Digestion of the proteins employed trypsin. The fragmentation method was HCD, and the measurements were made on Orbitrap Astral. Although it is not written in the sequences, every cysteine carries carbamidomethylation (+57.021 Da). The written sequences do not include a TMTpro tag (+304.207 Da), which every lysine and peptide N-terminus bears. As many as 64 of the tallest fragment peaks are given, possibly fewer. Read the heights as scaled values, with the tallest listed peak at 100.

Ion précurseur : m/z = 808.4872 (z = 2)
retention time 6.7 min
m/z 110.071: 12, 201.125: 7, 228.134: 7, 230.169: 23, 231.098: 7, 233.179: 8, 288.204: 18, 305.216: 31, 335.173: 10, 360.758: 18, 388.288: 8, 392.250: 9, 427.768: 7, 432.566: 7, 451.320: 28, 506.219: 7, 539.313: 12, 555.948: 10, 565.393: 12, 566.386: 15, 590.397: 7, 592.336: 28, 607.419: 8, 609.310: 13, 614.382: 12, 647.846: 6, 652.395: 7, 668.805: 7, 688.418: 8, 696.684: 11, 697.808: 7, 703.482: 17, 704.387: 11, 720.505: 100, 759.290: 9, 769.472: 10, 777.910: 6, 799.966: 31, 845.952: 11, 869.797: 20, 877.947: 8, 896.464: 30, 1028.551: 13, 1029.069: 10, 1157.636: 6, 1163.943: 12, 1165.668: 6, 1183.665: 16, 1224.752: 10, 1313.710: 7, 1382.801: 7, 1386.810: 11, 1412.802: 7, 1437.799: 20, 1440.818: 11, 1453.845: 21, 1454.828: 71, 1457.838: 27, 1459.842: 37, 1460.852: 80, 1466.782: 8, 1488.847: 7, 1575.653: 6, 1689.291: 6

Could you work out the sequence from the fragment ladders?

Given a precursor m/z of 808.4872 and a charge of 2+, the neutral mass equals 1614.960 Da.

y series | from C-terminus | start H2O + H+ (19.018):
y1 451.320: +432.302 = K(+304.21)
y2 607.419: +156.099 = R
y3 720.505: +113.086 = L/I
Remainder from the last y ion to MH+: 895.46 = a gap (residues unknown)

b series, N-terminal residue first, counted from a proton (1.007):
b1 392.250: +391.243 = S with the terminal +304.21
b2 539.313: +147.063 = F
b3 652.395: +113.082 = L/I
b5 896.464: +244.069 = perhaps D + E, or M(+15.99) + P (order unknown)
b7 1165.668: +269.204 = perhaps L/I + R (order unknown)
Delta mass, final b ion to full peptide (MH+ minus water): 432.29 = K(+304.21)

Reading, N- to C-terminus: SFL[244.069 Da]LRK (unresolved stretches are given as masses). Leu and Ile weigh the same, so both are written L.

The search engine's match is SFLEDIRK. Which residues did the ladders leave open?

The gap of 244.069 is ED, calculated 244.070.
The peptide's calculated mass is 1614.959 Da.

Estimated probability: 0.98
Ion assignments:
| m/z | ion |
|---|---|
| 720.505 | y3 |
| 305.216 | tag ion |
| 799.966 | precursor-NH3 2+ |
| 896.464 | b5 |
| 451.320 | y1 |
| 703.482 | y3-NH3 |
| 539.313 | b2 |
| 392.250 | b1 |
| 607.419 | y2 |
| 652.395 | b3 |
| 590.397 | y2-NH3 |
| 1165.668 | b7 |